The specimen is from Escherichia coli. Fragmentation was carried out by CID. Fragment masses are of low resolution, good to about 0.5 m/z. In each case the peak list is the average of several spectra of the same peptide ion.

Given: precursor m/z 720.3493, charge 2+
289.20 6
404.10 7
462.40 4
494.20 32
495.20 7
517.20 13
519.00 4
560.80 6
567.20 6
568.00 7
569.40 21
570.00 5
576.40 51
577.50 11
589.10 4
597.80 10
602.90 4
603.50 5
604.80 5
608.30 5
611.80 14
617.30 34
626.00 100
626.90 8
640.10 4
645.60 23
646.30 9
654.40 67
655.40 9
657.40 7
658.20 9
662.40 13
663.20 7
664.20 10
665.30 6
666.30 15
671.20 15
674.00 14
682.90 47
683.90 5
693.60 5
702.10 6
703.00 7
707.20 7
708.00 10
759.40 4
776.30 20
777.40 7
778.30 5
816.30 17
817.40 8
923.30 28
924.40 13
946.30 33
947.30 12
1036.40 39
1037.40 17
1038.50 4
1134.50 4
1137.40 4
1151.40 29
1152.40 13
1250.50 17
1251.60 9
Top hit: LHGGEPANFLDVGGG
Probability correct: 99%
Modified residues: none
Theoretical neutral mass: 1438.6841 Da
Intensity explained: 61%
Cleavages seen: 8 of 14
From protein: Succinate--CoA ligase [ADP-forming] subunit beta (sucC, P0A836)
Location: 278-292
Protein's organism: Escherichia coli
Order taken from the database: L1-E5, P6-N8
Ion assignments: 404.10 y5, 517.20 y6, 664.20 y7, 946.30 y10, 494.20 b5, 776.30 b8, 923.30 b9, 1036.40 b10, 1151.40 b11, 576.40 b11(2+), 1250.50 b12, 626.00 b12(2+), 654.40 b13(2+), 682.90 b14(2+), 1134.50 b11-NH3, 495.20 b5+i, 777.40 b8+i, 924.40 b9+i, 947.30 y10+i, 1037.40 b10+i, 1152.40 b11+i, 1251.60 b12+i